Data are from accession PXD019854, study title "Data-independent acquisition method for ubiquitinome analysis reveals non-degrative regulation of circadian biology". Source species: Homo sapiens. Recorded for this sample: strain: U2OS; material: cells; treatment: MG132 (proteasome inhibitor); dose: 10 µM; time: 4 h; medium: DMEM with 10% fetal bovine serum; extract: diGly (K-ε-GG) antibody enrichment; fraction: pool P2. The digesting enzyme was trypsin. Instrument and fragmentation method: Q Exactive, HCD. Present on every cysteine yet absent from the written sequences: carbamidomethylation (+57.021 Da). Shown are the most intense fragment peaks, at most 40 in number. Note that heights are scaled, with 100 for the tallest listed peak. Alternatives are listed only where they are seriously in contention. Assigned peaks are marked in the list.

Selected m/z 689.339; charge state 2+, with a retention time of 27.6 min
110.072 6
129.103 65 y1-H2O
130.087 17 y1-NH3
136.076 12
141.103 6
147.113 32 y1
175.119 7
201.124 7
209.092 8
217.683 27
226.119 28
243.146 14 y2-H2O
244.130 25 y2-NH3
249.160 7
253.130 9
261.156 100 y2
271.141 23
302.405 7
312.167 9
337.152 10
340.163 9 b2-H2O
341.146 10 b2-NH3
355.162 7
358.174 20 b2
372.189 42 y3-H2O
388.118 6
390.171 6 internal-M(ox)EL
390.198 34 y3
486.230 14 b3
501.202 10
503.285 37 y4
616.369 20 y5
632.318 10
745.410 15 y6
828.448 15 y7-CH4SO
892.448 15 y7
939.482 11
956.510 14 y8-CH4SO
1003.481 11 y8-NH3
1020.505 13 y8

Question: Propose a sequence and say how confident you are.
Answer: {"DK(gg)QM(ox)ELLENK": "99%"}

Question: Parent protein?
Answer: Protein HTATIP2 (HTATIP2, Q9BUP3), residues 219 to 228.

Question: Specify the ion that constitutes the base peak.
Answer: That's y2 at m/z 261.156, in other words the last 2 residues (NK), charge 1+.

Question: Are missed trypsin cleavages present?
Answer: There are none.